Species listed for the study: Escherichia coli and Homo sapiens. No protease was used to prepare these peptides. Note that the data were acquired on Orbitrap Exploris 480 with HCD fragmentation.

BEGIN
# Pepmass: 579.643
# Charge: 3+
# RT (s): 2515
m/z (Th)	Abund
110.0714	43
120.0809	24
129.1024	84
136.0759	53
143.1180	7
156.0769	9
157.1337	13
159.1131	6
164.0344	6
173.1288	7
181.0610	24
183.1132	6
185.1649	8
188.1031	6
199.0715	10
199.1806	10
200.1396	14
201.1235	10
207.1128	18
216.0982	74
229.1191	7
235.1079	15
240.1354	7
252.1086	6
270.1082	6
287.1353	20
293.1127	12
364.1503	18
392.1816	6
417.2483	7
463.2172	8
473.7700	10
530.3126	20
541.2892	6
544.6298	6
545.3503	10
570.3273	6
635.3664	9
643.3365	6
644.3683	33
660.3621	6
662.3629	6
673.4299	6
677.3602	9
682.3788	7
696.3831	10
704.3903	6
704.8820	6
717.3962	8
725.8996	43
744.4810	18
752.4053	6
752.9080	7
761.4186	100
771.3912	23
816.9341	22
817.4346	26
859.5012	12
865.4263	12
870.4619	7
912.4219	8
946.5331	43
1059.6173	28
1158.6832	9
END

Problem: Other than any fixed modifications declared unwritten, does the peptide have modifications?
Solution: No.

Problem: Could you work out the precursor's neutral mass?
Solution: Mass (neutral) 1735.907 Da, computed as (m/z − 1.00728) × 3.

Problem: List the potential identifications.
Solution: SQAYEVLSDAKKREL, probability 99%

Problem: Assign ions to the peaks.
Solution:
immonium Y: 136.0759
internal LS-CO: 173.1288
internal LS-H2O: 183.1132
a2: 188.1031
b2-NH3: 199.0715
internal AK: 200.1396
internal LS: 201.1235
internal AY-CO: 207.1128
b2: 216.0982
internal EV: 229.1191
internal AY: 235.1079
b3-NH3: 270.1082
b3: 287.1353
internal YE: 293.1127
internal AYE: 364.1503
internal YEV: 392.1816
y3: 417.2483
internal AYEV: 463.2172
y8++: 473.7700
y9++: 530.3126
y11-H2O++: 635.3664
y11++: 644.3683
y5: 673.4299
y12++: 725.8996
y6: 744.4810
y13-NH3++: 752.9080
y13++: 761.4186
y14-NH3++: 816.9341
y14-NH3++ isotope: 817.4346
y7: 859.5012
y8: 946.5331
y9: 1059.6173
y10: 1158.6832